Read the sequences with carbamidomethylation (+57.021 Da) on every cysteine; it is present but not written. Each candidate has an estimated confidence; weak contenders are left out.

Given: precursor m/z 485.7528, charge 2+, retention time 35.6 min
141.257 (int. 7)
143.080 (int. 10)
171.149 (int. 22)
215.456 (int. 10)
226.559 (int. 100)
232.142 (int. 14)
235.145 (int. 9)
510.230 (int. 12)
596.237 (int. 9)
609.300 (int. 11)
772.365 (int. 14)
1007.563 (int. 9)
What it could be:
1. VVYVYDGR	99%
Modifications: none | Chemical formula: C45H67N11O13 | Calculated mass: 969.4920 Da | Error: -1.0 ppm | Share of listed intensity explained: 32% | Cleavages seen: 4 of 7 | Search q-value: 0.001
Peak labels: 232.142 = y2, 510.230 = y4, 609.300 = y5, 772.365 = y6, 171.149 = a2

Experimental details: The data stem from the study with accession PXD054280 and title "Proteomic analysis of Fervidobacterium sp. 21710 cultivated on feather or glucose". The peptides come from proteins digested with trypsin. The spectra were recorded on Orbitrap Exploris 480.